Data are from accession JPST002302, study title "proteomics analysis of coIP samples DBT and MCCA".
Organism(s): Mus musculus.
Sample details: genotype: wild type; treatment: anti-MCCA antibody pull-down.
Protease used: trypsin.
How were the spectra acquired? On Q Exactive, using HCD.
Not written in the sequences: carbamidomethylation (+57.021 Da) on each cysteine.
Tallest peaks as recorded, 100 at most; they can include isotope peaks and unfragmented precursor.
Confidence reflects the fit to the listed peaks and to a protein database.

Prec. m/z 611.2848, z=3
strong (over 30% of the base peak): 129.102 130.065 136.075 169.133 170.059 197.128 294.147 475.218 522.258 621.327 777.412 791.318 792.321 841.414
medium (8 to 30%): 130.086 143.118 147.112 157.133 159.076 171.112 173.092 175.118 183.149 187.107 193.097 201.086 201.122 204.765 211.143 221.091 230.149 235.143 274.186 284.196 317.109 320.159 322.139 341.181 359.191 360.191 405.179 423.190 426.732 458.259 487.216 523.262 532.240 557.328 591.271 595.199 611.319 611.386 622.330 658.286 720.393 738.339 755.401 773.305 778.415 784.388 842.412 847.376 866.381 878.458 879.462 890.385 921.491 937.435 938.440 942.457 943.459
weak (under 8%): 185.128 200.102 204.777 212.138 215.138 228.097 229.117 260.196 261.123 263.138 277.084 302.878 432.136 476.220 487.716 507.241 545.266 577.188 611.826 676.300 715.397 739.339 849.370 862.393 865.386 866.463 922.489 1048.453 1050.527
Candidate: PVYDGGSDVTGYVVEM[+15.9949]K
Conf.: 0.99
Mods: oxidation on M16 | Formula: C80H122N18O29S | Precursor mass error: -1.1 ppm | Share of listed intensity explained: 63% | Cleavages seen: 13 of 16 | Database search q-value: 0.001 | Organism: Mus musculus | Neutral mass: 1830.833 Da | Order not shown by the fragments: P1-V2, G6-D8
Interpreted peaks:
mz,ion
791.318,b8+
136.075,imm. Y
522.258,y4+
169.133,a2+
294.147,y2+
621.327,y5+
129.102,y1-H2O+
777.412,y7-CH4SO+
841.414,y7+
792.321,b8+ 13C
197.128,b2+
475.218,b4+
458.259,y4-CH4SO+
423.190,y3+
147.112,y1+
557.328,y5-CH4SO+
405.179,y3-H2O+
942.457,y8+
878.458,y8-CH4SO+
193.097,internal GY-CO
230.149,y2-CH4SO+
784.388,y6+
130.086,y1-NH3+
235.143,internal VY-CO
360.191,b3+
322.139,internal TGY
773.305,b8-H2O+
320.159,internal GYV
720.393,y6-CH4SO+
359.191,y3-CH4SO+
523.262,y4+ 13C
778.415,y7-CH4SO+ 13C
201.122,internal VT
943.459,y8+ 13C
890.385,b9+
842.412,y7+ 13C
317.109,internal DGGS
532.240,b5+
159.076,internal TG
658.286,b7-H2O+
622.330,y5+ 13C
221.091,internal GY
879.462,y8-CH4SO+ 13C
229.117,internal VE
263.138,internal VY
1048.453,b11+
476.220,b4+ 13C
862.393,a9+
277.084,internal EM[+15.9949]